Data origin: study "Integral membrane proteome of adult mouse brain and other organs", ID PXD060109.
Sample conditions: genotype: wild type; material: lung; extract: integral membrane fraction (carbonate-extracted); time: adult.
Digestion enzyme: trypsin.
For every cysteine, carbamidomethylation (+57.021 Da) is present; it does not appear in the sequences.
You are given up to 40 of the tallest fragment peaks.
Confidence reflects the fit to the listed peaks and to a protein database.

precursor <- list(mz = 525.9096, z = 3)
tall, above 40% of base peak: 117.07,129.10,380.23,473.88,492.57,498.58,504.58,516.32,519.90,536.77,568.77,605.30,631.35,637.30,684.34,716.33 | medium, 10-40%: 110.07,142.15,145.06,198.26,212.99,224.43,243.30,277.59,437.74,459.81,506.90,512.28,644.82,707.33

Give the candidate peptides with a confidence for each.
GSGTHM[+15.9949]N[+0.9840]DKDKNVR
Probability: 0.98

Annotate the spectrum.
* 110.07 = immonium H
* 117.07 = a2
* 145.06 = b2
* 380.23 = y6^2
* 437.74 = y7^2
* 504.58 = parent-64^3
* 506.90 = y13^3
* 516.32 = y4
* 519.90 = parent-18^3
* 536.77 = y9-64^2
* 568.77 = y9^2
* 605.30 = y10-64^2
* 631.35 = y5
* 637.30 = y10^2
* 684.34 = y12-64^2
* 707.33 = y12-18^2
* 716.33 = y12^2